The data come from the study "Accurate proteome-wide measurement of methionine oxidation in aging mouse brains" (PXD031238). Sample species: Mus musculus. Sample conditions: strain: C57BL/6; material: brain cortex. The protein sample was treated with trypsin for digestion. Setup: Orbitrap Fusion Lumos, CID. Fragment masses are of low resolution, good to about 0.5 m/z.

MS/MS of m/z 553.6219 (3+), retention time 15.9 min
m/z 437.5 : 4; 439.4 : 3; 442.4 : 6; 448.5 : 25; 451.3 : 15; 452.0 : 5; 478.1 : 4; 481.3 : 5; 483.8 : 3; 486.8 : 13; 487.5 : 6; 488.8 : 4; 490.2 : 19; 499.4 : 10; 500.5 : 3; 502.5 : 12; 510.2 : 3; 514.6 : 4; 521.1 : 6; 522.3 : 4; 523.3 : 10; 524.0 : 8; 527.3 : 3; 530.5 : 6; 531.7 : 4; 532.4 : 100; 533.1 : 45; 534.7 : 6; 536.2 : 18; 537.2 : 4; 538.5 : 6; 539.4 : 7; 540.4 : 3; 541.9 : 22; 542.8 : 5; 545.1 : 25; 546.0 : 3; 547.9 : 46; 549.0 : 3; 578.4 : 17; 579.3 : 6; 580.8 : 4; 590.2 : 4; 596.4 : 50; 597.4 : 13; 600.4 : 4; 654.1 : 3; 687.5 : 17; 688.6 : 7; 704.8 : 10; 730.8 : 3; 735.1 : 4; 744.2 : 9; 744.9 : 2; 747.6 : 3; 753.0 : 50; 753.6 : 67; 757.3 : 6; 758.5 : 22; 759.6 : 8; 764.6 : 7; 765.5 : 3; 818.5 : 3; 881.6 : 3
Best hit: GPPTKDPAHASTPPGTK [99%]
Modified residues: none; Molecular formula: C72H115N21O24; Theoretical neutral mass: 1657.8424 Da; Precursor mass error: +0.9 ppm; Intensity explained: 55%; Cleavages seen: 8 of 16; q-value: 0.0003; Observed mass: 1657.844 Da
Annotated peaks:
m/z 437.5 : 4 [?]; 439.4 : 3 [?]; 442.4 : 6 [?]; 448.5 : 25 [y9^2]; 451.3 : 15 [b9^2]; 452.0 : 5 [?]; 478.1 : 4 [?]; 481.3 : 5 [?]; 483.8 : 3 [?]; 486.8 : 13 [b10^2]; 487.5 : 6 [?]; 488.8 : 4 [?]; 490.2 : 19 [?]; 499.4 : 10 [y5]; 500.5 : 3 [y5+i]; 502.5 : 12 [y15^3]; 510.2 : 3 [?]; 514.6 : 4 [?]; 521.1 : 6 [?]; 522.3 : 4 [?]; 523.3 : 10 [y11-H2O^2]; 524.0 : 8 [?]; 527.3 : 3 [?]; 530.5 : 6 [?]; 531.7 : 4 [?]; 532.4 : 100 [y11^2]; 533.1 : 45 [?]; 534.7 : 6 [?]; 536.2 : 18 [?]; 537.2 : 4 [?]; 538.5 : 6 [?]; 539.4 : 7 [?]; 540.4 : 3 [?]; 541.9 : 22 [?]; 542.8 : 5 [?]; 545.1 : 25 [?]; 546.0 : 3 [?]; 547.9 : 46 [precursor-H2O^3]; 549.0 : 3 [?]; 578.4 : 17 [b6-H2O]; 579.3 : 6 [?]; 580.8 : 4 [?]; 590.2 : 4 [?]; 596.4 : 50 [b6]; 597.4 : 13 [b6+i]; 600.4 : 4 [y6]; 654.1 : 3 [?]; 687.5 : 17 [y7]; 688.6 : 7 [y7+i]; 704.8 : 10 [y14^2]; 730.8 : 3 [?]; 735.1 : 4 [?]; 744.2 : 9 [?]; 744.9 : 2 [?]; 747.6 : 3 [?]; 753.0 : 50 [y15^2]; 753.6 : 67 [?]; 757.3 : 6 [?]; 758.5 : 22 [y8]; 759.6 : 8 [y8+i]; 764.6 : 7 [b8]; 765.5 : 3 [b8+i]; 818.5 : 3 [?]; 881.6 : 3 [?]